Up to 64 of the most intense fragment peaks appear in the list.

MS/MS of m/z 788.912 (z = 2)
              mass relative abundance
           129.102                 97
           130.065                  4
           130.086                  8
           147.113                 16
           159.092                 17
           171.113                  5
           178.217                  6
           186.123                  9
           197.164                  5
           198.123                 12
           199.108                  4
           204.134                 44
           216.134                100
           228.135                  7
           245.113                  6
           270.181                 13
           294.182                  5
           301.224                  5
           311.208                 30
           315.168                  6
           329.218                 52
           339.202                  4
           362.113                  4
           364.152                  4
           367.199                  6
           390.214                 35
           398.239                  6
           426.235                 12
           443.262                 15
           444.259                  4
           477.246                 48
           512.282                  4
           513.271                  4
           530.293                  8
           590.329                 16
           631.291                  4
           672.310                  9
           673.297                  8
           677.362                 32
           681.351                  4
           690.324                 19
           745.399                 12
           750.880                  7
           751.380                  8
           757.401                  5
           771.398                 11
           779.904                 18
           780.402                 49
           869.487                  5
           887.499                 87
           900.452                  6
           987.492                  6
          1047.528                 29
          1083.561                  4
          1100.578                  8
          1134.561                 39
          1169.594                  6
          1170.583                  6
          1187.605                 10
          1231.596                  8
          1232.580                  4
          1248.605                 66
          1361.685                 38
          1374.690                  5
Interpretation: SKINSC(cam)PLSLSWGK
Certainty: 99%
Formula: C69H113N19O21S | Intensity explained: 89%
Assigned peaks: 129.102 is y1-H2O, 130.086 is y1-NH3, 147.113 is y1, 159.092 is W immonium, 186.123 is y2-H2O, 198.123 is b2-H2O, 199.108 is b2-NH3, 204.134 is y2, 216.134 is b2, 228.135 is IN internal, 301.224 is a3, 311.208 is b3-H2O, 315.168 is INS internal, 329.218 is b3, 362.113 is NSC(cam) internal, 390.214 is y3, 426.235 is b4-NH3, 443.262 is b4, 444.259 is b4 iso1, 477.246 is y4, 512.282 is b5-H2O, 513.271 is b5-NH3, 530.293 is b5, 590.329 is y5, 672.310 is b6-H2O, 673.297 is b6-NH3, 677.362 is y6, 681.351 is y12++, 690.324 is b6, 745.399 is y13++, 779.904 is parent-H2O++, 780.402 is parent-NH3++, 869.487 is y8-H2O, 887.499 is y8, 987.492 is b9, 1047.528 is y9, 1100.578 is b10, 1134.561 is y10, 1169.594 is b11-H2O, 1170.583 is b11-NH3, 1187.605 is b11, 1248.605 is y11, 1361.685 is y12

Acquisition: Conditions of this sample: run type: standard; material: synthetic tryptic peptide pool. Instrument: Orbitrap Fusion ETD; fragmentation: HCD. These are synthetic peptides, not a digest.